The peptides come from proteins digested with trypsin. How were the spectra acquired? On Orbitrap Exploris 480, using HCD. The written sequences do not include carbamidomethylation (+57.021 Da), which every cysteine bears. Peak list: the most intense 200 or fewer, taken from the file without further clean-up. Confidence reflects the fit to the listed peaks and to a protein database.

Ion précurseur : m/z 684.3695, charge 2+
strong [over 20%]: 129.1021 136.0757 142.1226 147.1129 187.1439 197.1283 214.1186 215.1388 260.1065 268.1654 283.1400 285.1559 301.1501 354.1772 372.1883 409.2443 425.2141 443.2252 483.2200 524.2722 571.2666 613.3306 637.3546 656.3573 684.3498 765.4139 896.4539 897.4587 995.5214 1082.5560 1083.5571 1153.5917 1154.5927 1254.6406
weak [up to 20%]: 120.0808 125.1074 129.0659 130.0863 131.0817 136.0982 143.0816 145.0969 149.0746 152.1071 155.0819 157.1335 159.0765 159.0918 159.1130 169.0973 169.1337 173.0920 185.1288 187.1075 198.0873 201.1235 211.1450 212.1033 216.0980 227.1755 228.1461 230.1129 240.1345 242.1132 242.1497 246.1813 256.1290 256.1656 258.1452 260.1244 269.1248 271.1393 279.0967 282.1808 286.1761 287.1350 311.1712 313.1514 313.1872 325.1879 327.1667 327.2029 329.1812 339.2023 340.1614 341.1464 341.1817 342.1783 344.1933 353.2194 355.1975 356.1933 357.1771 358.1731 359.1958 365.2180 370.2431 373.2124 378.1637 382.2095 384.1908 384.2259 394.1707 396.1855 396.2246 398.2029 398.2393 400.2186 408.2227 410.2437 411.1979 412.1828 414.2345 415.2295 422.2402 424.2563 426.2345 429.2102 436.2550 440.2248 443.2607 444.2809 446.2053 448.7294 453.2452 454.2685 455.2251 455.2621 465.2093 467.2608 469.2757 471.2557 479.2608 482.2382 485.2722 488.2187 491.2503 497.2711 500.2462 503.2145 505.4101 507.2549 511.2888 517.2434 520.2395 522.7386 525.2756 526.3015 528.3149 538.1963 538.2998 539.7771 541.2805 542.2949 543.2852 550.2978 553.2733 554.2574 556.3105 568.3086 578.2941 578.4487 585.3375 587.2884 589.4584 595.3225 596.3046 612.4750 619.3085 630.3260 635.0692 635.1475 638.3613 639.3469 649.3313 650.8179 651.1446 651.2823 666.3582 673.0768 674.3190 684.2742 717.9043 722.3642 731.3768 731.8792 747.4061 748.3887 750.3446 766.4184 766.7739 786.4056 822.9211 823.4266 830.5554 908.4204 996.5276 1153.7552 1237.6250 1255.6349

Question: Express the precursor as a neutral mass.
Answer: 1366.724 Da = 2 × (m/z − 1.00728).

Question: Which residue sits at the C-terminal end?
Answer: Lysine [K].

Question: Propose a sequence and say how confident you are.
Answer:
  ITASVMQIDYVK (confidence 90%)

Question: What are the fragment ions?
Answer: 129.1021 y1-H2O, 130.0863 y1-NH3, 131.0817 internal AS-CO, 136.0757 immonium Y, 145.0969 internal TA-CO, 147.1129 y1, 155.0819 internal TA-H2O, 159.0765 internal AS, 159.1130 internal SV-CO, 169.0973 internal SV-H2O, 173.0920 internal TA, 187.1075 internal SV, 187.1439 a2, 197.1283 b2-H2O, 215.1388 b2, 240.1345 internal ASV-H2O, 242.1132 internal TAS-H2O, 242.1497 internal QI, 246.1813 y2, 258.1452 internal ASV, 260.1065 internal MQ, 260.1244 internal TAS, 268.1654 b3-H2O, 279.0967 internal DY, 286.1761 b3, 355.1975 b4-H2O, 357.1771 internal QID, 373.2124 b4, 378.1637 internal DYV, 409.2443 y3, 410.2437 y3 iso1, 446.2053 internal SVMQ, 448.7294 y7 2+, 454.2685 b5-H2O, 488.2187 internal MQID, 491.2503 internal IDYV, 520.2395 internal QIDY, 524.2722 y4, 525.2756 y4 iso1, 619.3085 y11-NH3 2+, 637.3546 y5, 638.3613 y5 iso1, 731.3768 b7, 747.4061 y6-H2O, 748.3887 y6-NH3, 765.4139 y6, 766.4184 y6 iso1, 896.4539 y7, 897.4587 y7 iso1, 995.5214 y8, 996.5276 y8 iso1, 1082.5560 y9, 1083.5571 y9 iso1, 1153.5917 y10, 1154.5927 y10 iso1, 1254.6406 y11, 1255.6349 y11 iso1

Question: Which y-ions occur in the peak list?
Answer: y1, y2, y3, y4, y5, y6, y7, y8, y9, y10 and y11.